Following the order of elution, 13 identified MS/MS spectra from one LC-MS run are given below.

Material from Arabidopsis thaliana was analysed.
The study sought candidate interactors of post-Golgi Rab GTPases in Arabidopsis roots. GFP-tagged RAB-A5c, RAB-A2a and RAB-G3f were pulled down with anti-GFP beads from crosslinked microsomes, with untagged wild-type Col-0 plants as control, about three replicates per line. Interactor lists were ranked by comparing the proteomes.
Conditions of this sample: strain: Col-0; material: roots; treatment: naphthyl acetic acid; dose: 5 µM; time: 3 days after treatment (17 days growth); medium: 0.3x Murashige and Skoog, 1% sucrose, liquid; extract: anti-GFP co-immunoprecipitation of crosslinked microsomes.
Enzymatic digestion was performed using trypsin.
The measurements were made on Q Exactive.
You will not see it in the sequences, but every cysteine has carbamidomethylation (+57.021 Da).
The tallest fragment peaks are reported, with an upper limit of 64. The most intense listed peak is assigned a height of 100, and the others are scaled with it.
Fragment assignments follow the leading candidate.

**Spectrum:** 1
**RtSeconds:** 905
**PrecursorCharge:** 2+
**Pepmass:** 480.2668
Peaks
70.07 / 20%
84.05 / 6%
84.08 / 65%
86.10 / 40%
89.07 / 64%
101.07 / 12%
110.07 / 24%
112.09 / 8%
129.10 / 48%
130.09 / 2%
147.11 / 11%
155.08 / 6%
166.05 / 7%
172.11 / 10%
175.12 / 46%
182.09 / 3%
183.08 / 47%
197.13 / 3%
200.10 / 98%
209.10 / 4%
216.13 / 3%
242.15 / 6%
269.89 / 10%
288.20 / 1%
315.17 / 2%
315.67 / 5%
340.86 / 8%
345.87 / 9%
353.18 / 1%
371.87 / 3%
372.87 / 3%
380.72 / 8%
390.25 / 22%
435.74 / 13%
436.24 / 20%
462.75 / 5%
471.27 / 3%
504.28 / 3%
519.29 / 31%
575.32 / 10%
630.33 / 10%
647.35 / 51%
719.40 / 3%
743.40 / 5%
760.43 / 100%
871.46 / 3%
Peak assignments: 84.05 (E-H2O immonium); 84.08 (K-NH3 immonium); 86.10 (L/I immonium); 101.07 (Q immonium); 112.09 (R-NH3 immonium); 172.11 (a2); 175.12 (y1); 182.09 (b2-H2O); 183.08 (b2-NH3); 200.10 (b2); 216.13 (SK internal); 242.15 (QL internal); 315.17 (y5-H2O 2+); 315.67 (y5-NH3 2+); 380.72 (y6 2+); 390.25 (y3); 435.74 (y7-H2O 2+); 436.24 (y7-NH3 2+); 471.27 (precursor-H2O 2+); 519.29 (y4); 647.35 (y5); 743.40 (y6-NH3); 760.43 (y6); 871.46 (y7-NH3)
What it could be: {"AQLQESKR": "99%"}
Error: -0.6 ppm
Explained intensity: 70%

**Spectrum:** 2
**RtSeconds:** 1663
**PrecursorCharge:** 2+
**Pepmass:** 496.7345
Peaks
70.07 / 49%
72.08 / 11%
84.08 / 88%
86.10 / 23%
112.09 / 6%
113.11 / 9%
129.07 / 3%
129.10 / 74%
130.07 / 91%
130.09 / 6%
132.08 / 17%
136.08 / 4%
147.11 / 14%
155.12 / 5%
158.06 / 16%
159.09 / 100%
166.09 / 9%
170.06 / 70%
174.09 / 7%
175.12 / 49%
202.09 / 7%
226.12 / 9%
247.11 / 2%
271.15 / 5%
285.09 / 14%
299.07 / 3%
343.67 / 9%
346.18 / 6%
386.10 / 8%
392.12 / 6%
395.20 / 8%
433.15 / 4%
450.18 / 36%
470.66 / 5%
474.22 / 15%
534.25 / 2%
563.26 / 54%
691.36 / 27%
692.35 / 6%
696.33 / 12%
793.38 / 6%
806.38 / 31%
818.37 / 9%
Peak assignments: 84.08 (K-NH3 immonium); 86.10 (L/I immonium); 112.09 (R-NH3 immonium); 159.09 (W immonium); 175.12 (y1); 346.18 (y5 2+); 433.15 (y3-NH3); 450.18 (y3); 563.26 (y4); 691.36 (y5); 806.38 (y6)
What it could be: {"WDKICDR": "99%"}
Error: -0.1 ppm
Explained intensity: 45%

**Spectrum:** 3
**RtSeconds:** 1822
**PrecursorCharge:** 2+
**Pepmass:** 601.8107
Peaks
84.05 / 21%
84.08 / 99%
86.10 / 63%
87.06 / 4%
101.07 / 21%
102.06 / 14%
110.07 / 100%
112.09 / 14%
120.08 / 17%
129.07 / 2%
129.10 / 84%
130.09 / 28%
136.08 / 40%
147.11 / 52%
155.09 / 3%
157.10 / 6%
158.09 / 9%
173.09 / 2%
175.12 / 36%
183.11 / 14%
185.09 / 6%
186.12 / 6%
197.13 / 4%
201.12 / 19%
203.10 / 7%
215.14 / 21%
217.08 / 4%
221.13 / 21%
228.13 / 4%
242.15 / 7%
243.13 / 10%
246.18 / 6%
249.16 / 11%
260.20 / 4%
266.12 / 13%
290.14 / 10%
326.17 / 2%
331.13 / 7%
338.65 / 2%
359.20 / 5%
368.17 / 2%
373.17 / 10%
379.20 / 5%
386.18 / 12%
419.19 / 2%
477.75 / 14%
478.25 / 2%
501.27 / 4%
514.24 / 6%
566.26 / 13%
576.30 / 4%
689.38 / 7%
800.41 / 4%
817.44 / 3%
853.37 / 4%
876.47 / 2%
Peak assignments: 84.05 (E-H2O immonium); 84.08 (K-NH3 immonium); 86.10 (L/I immonium); 87.06 (N immonium); 101.07 (Q immonium); 102.06 (E immonium); 110.07 (H immonium); 120.08 (F immonium); 129.10 (y1-H2O); 130.09 (y1-NH3); 147.11 (y1); 221.13 (a2); 246.18 (y2); 331.13 (SEN internal); 368.17 (b3-H2O); 386.18 (b3); 477.75 (y8 2+); 514.24 (b4); 576.30 (y5); 689.38 (y6); 800.41 (y7-NH3); 817.44 (y7)
What it could be: {"TFHQISENVK": "99%"}
Error: -1.9 ppm
Explained intensity: 66%

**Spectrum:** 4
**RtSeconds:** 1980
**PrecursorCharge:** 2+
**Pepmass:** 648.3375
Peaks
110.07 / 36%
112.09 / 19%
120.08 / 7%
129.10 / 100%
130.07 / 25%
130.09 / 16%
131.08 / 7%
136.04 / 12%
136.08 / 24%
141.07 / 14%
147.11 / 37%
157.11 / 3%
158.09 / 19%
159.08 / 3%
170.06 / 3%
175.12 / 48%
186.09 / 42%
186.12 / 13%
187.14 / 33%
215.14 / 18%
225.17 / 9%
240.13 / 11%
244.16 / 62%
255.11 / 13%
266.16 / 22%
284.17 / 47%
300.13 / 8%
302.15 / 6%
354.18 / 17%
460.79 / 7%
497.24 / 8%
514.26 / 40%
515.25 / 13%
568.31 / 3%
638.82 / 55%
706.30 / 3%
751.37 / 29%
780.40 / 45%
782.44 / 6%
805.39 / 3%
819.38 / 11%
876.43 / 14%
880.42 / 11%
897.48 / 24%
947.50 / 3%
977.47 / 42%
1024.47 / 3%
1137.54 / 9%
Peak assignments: 110.07 (H immonium); 129.10 (y1-H2O); 130.09 (y1-NH3); 147.11 (y1); 158.09 (a3); 186.09 (b3); 266.16 (y2-H2O); 284.17 (y2); 300.13 (b4); 568.31 (y5); 782.44 (y7); 897.48 (y8)
What it could be: {"GGANVDTLNAVHK": "99%"}
Error: -1.9 ppm
Explained intensity: 36%

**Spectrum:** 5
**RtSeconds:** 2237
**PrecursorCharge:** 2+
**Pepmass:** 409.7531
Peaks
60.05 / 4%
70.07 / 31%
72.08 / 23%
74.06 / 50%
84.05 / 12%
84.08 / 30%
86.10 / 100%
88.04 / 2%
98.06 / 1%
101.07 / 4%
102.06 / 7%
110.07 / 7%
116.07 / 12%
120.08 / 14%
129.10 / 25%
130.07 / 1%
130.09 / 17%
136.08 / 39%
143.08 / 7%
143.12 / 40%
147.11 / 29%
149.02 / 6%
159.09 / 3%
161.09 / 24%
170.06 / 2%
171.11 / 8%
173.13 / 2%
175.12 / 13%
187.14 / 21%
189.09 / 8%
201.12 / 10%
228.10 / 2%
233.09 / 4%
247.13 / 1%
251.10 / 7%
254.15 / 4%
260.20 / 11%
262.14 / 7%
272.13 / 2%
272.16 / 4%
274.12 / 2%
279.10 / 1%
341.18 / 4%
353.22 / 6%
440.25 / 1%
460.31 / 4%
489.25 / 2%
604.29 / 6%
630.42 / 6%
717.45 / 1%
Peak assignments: 60.05 (S immonium); 72.08 (V immonium); 74.06 (a1); 84.08 (K-NH3 immonium); 86.10 (L/I immonium); 129.10 (y1-H2O); 130.09 (y1-NH3); 143.12 (GL-CO internal); 147.11 (y1); 161.09 (a2); 171.11 (GL internal); 173.13 (TV-CO internal); 189.09 (b2); 201.12 (TV internal); 228.10 (b3-H2O); 254.15 (GLT-H2O internal); 260.20 (y2); 272.16 (GLT internal); 341.18 (b4-H2O); 460.31 (y4); 630.42 (y6); 717.45 (y7)
What it could be: {"TSGLTVIK": "98%"}
Error: +0.9 ppm
Explained intensity: 65%

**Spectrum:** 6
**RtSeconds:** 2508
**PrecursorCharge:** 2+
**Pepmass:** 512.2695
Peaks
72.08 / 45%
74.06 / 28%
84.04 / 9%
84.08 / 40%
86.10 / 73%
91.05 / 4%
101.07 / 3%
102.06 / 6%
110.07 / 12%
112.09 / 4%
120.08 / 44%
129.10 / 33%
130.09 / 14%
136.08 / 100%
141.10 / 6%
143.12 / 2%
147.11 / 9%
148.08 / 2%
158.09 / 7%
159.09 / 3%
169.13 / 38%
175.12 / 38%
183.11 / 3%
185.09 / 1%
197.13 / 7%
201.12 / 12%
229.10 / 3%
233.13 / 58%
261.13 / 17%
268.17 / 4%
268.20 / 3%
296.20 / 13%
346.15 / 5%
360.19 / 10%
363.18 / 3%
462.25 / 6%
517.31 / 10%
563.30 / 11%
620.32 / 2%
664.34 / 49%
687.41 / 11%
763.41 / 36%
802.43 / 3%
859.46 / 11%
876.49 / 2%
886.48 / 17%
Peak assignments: 72.08 (V immonium); 74.06 (T immonium); 86.10 (L/I immonium); 112.09 (R-NH3 immonium); 158.09 (y1-NH3); 175.12 (y1); 183.11 (VT-H2O internal); 197.13 (b2-CH4SO); 201.12 (VT internal); 233.13 (a2); 261.13 (b2); 296.20 (b3-CH4SO); 346.15 (y3-NH3); 360.19 (b3); 363.18 (y3); 462.25 (y4); 563.30 (y5); 664.34 (y6); 763.41 (y7); 859.46 (y8-NH3); 876.49 (y8)
What it could be: {"M[Oxidation]LVTTVGMR": "99%"}
Error: -0.8 ppm
Explained intensity: 54%

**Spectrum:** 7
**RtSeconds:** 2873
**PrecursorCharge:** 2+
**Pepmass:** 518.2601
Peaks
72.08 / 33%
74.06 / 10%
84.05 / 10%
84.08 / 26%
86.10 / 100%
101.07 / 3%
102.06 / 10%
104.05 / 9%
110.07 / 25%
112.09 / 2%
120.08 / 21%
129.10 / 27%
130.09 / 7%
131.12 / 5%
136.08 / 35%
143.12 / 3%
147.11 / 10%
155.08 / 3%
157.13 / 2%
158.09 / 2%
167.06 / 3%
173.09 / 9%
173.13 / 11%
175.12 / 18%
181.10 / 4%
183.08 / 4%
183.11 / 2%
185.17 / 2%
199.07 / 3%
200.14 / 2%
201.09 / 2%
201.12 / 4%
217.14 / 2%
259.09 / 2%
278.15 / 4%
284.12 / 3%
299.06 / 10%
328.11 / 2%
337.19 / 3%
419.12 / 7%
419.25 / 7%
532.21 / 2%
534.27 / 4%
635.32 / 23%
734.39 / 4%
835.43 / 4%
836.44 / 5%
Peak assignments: 72.08 (V immonium); 74.06 (T immonium); 84.05 (E-H2O immonium); 86.10 (L/I immonium); 102.06 (a1); 104.05 (M immonium); 112.09 (R-NH3 immonium); 158.09 (y1-NH3); 173.09 (a2); 173.13 (TV-CO internal); 175.12 (y1); 183.08 (b2-H2O); 183.11 (TV-H2O internal); 201.09 (b2); 201.12 (TV internal); 284.12 (b3-H2O); 419.25 (y3); 534.27 (y4); 635.32 (y5); 734.39 (y6); 835.43 (y7)
What it could be: {"EATVTDLMR": "99%"}
Error: -1.0 ppm
Explained intensity: 55%

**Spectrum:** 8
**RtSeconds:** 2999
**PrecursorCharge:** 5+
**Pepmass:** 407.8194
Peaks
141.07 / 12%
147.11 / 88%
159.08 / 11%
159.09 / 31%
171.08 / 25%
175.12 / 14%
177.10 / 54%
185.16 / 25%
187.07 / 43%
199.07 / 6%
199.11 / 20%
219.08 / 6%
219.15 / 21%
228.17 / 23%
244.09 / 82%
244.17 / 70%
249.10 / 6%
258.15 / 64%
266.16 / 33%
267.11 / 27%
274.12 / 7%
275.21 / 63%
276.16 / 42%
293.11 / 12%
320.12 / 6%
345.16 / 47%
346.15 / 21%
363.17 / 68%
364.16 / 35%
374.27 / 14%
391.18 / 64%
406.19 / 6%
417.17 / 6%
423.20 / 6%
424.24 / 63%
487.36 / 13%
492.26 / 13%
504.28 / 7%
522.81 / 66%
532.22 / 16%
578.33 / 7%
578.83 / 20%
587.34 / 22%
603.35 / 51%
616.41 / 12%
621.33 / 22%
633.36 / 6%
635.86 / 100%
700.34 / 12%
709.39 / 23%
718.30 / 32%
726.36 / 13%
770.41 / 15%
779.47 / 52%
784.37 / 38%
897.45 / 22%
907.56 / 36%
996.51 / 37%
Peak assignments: 147.11 (y1); 159.08 (a2); 187.07 (b2); 228.17 (VK internal); 244.09 (b3); 249.10 (EH-H2O internal); 266.16 (HK internal); 267.11 (EH internal); 275.21 (y2); 320.12 (DGF internal); 364.16 (PEH internal); 374.27 (y3); 424.24 (y10 3+); 487.36 (y4); 492.26 (PEHK internal); 522.81 (y8 2+); 578.33 (y9-H2O 2+); 587.34 (y9 2+); 616.41 (y5); 635.86 (y10 2+); 779.47 (y6); 784.37 (PEHKYE internal); 907.56 (y7)
What it could be: {"ADGFAGVFPEHKYEIVKK": "99%"}
Error: +1.5 ppm
Explained intensity: 49%

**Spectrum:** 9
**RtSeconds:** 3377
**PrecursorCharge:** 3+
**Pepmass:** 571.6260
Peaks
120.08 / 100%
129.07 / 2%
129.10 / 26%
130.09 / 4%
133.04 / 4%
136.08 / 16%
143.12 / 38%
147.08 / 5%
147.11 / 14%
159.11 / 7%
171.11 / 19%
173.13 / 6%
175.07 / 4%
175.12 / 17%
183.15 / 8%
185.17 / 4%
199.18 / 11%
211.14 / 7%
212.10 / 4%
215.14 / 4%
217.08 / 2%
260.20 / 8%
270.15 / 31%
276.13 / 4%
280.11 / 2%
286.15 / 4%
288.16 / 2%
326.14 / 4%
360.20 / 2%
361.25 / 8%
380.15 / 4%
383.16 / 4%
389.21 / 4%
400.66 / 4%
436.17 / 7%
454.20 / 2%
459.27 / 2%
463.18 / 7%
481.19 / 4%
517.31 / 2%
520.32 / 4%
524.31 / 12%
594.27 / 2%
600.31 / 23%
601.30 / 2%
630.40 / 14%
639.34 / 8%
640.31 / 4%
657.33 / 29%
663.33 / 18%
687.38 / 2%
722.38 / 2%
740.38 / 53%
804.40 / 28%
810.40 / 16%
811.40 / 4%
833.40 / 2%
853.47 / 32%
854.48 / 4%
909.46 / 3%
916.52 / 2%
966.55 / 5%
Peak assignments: 120.08 (F immonium); 129.10 (y1-H2O); 130.09 (y1-NH3); 133.04 (C(cam) immonium); 147.11 (y1); 211.14 (b2-NH3); 326.14 (PNN internal); 389.21 (y4); 436.17 (FQC internal); 600.31 (y6); 640.31 (y7-NH3); 657.33 (y7); 663.33 (b5); 804.40 (y8); 810.40 (b6); 909.46 (b7)
What it could be: {"KVFQCFVFGPNNAGK": "99%"}
Error: +3.3 ppm
Explained intensity: 43%
Likely also present: SSLITDYTLK/2 at m/z 570.81, with 175.07 (b2); 260.20 (y2); 288.16 (b3); 361.25 (y3); 524.31 (y4); 639.34 (y5); 740.38 (y6); 853.47 (y7); 966.55 (y8)

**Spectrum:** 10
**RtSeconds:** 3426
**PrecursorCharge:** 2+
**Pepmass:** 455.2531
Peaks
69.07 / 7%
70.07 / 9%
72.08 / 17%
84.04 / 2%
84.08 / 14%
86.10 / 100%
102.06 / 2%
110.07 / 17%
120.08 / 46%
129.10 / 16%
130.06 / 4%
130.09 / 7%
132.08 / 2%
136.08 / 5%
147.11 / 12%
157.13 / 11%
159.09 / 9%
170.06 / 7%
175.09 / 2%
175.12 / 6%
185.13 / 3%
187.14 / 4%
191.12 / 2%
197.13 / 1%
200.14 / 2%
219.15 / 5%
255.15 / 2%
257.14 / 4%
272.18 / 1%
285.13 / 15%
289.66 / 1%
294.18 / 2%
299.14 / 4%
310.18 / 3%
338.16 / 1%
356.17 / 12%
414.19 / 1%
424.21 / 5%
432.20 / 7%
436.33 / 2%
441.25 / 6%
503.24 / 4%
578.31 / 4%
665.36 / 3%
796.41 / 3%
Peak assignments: 84.08 (K-NH3 immonium); 86.10 (L/I immonium); 110.07 (H immonium); 120.08 (F immonium); 129.10 (y1-H2O); 130.09 (y1-NH3); 147.11 (y1); 157.13 (a2); 185.13 (b2); 257.14 (FH-CO internal); 285.13 (FH internal); 289.66 (y4 2+); 294.18 (y2); 356.17 (AFH internal); 432.20 (FHF internal); 441.25 (y3); 503.24 (AFHF internal); 578.31 (y4); 796.41 (y6)
What it could be: {"IAFHFFK": "99%"}
Error: +0.9 ppm
Explained intensity: 72%

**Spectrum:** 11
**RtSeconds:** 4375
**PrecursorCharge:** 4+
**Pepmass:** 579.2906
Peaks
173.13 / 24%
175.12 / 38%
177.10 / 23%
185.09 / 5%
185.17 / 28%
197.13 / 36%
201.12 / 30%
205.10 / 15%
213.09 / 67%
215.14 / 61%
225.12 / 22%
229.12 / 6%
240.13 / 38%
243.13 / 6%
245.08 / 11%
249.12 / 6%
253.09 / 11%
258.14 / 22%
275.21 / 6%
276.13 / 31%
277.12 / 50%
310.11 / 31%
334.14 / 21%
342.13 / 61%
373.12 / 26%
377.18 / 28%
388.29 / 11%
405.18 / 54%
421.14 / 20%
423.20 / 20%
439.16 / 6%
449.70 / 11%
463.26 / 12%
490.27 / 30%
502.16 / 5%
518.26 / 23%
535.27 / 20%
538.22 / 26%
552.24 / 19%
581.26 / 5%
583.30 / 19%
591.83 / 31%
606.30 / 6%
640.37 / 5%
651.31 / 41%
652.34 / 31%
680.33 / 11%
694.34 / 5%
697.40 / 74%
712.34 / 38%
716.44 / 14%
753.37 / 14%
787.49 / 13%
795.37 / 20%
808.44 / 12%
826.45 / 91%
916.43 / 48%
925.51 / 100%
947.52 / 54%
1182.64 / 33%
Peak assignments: 240.13 (LGS-H2O internal); 258.14 (LGS internal); 275.21 (y2); 276.13 (b3); 310.11 (GHD internal); 334.14 (GFE internal); 342.13 (PDE internal); 373.12 (CPD internal); 377.18 (a4); 388.29 (y3); 405.18 (b4); 439.16 (EGHD internal); 463.26 (y8 2+); 502.16 (CPDE internal); 518.26 (b5); 591.83 (y11 2+); 640.37 (y5); 680.33 (y18 3+); 697.40 (y6); 808.44 (y7-H2O); 826.45 (y7); 925.51 (y8); 1182.64 (y11)
What it could be: {"AGFEICPDELGSIVEGHDLKK": "99%"}
Error: +0.9 ppm
Explained intensity: 45%
Protein match: Calcium-transporting ATPase 1 (ACA1, Q37145)
Protein's organism: Arabidopsis thaliana

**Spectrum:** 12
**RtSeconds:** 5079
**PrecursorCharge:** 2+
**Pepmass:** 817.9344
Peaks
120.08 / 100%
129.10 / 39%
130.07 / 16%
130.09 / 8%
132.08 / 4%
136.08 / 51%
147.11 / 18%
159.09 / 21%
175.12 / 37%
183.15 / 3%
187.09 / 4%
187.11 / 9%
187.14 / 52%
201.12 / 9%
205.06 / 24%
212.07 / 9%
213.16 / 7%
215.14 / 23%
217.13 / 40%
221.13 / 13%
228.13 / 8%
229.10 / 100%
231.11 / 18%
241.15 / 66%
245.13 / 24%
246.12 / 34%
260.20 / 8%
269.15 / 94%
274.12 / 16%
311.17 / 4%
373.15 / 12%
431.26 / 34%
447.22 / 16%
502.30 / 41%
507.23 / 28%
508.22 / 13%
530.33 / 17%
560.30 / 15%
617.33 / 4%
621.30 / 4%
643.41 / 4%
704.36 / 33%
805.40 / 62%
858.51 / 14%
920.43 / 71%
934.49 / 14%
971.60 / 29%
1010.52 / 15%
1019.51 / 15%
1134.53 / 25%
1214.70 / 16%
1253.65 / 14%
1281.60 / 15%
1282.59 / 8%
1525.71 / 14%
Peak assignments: 129.10 (y1-H2O); 130.09 (y1-NH3); 147.11 (y1); 159.09 (W immonium); 246.12 (a2); 260.20 (y2); 274.12 (b2); 431.26 (y4); 530.33 (y5); 643.41 (y6); 858.51 (y8); 971.60 (y9); 1214.70 (y12)
What it could be: {"SWM[Oxidation]GSVINTIVGNLK": "99%"}
Error: +2.7 ppm
Explained intensity: 19%

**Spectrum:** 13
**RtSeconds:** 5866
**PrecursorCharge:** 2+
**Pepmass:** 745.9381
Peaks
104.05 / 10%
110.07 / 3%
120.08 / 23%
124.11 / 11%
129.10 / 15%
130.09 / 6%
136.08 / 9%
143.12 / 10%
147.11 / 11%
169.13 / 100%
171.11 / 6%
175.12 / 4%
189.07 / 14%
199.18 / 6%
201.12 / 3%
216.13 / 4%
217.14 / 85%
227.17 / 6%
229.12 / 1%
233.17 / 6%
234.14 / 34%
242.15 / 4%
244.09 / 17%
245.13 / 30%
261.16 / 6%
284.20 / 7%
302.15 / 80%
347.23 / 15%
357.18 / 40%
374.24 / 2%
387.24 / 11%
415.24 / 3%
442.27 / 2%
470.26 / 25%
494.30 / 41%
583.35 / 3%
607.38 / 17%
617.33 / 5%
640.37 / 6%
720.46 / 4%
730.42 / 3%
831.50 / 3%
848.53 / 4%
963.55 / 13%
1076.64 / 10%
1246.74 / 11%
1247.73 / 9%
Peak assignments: 104.05 (M immonium); 120.08 (F immonium); 129.10 (y1-H2O); 130.09 (y1-NH3); 143.12 (GL-CO internal); 147.11 (y1); 171.11 (GL internal); 189.07 (MG internal); 199.18 (LL-CO internal); 201.12 (LS internal); 216.13 (y2-H2O); 217.14 (a2); 227.17 (LL internal); 229.12 (LD internal); 233.17 (IF-CO internal); 234.14 (y2); 242.15 (QL internal); 244.09 (DQ internal); 245.13 (b2); 261.16 (IF internal); 284.20 (GLL internal); 302.15 (b3); 347.23 (y3); 357.18 (LDQ internal); 374.24 (LIF internal); 387.24 (a4); 415.24 (b4); 470.26 (LLDQ internal); 494.30 (y4); 607.38 (y5); 720.46 (y6); 831.50 (y7-NH3); 848.53 (y7); 963.55 (y8); 1076.64 (y9); 1246.74 (y11)
What it could be: {"IMGLLDQLIFLSK": "99%"}
Error: +2.6 ppm
Explained intensity: 79%
Protein match: ABC transporter G family member 2 (ABCG2, Q9ZUT0)
Protein's organism: Arabidopsis thaliana